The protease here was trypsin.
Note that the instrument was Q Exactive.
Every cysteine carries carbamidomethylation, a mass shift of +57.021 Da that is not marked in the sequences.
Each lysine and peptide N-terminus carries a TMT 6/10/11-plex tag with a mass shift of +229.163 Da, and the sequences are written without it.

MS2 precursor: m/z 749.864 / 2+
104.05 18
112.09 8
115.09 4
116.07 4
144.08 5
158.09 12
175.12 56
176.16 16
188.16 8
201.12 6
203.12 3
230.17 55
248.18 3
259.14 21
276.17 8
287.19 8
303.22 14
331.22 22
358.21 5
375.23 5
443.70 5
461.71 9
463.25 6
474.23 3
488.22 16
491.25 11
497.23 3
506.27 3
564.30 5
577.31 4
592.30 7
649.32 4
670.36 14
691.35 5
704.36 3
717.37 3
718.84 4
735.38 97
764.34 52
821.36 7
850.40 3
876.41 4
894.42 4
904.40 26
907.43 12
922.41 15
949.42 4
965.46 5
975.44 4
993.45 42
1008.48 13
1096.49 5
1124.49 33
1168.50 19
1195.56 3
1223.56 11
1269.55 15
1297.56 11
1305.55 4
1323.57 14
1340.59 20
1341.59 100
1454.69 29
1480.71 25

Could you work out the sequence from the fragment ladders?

Precursor: m/z 749.864; charge: 2+; neutral mass: 1497.713 Da.

y series, C-terminal residue first, counted from water plus a proton (19.018):
y1 175.12: +156.10 = R
y2 276.17: +101.05 = T
y3 375.23: +99.06 = V
y4 506.27: +131.04 = M
y5 577.31: +71.04 = A
y7 735.38: +158.07 = a gap that fits A + S, or G + T (order open)
y8 850.40: +115.02 = D
y9 907.43: +57.03 = G
y10 1008.48: +101.05 = T
y11 1168.50: +160.02 = C(+57.02)
The gap from the last y ion to the whole peptide (MH+) is 330.22, which corresponds to T with the terminal +229.16

b series, N-terminal end first, starting from the mass of a proton (1.007):
b1 331.22: +330.21 = T with the terminal +229.16
b2 491.25: +160.03 = C(+57.02)
b3 592.30: +101.05 = T
b4 649.32: +57.02 = G
b5 764.34: +115.02 = D
b6 821.36: +57.02 = G
b7 922.41: +101.05 = T
b8 993.45: +71.04 = A
b9 1124.49: +131.04 = M
b10 1223.56: +99.07 = V
Step from the last b ion to MH+ less water: 257.15 = a gap that fits R + T (order open)

For the matched peptide, TCTGDGTAMVTR, the calculated mass is 1497.712 Da.

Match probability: 0.99
Fragment annotation: y1 = 175.12, y2 = 276.17, y3 = 375.23, y4 = 506.27, y5 = 577.31, y7 = 735.38, y8 = 850.40, y9 = 907.43, y10 = 1008.48, y11 = 1168.50, b1 = 331.22, b2 = 491.25, b3 = 592.30, b4 = 649.32, b5 = 764.34, b6 = 821.36, b7 = 922.41, b8 = 993.45, b9 = 1124.49, b10 = 1223.56, y1-NH3 = 158.09, y2-NH3 = 259.14, y3-NH3 = 358.21, y7-H2O = 717.37, b7-H2O = 904.40, b8-H2O = 975.44, a1 = 303.22, a2 = 463.25, a3 = 564.30, a7 = 894.42, a8 = 965.46, a9 = 1096.49, a10 = 1195.56, int(VT) = 201.12, imm M = 104.05, imm R-NH3 = 112.09, cleaved tag = 230.17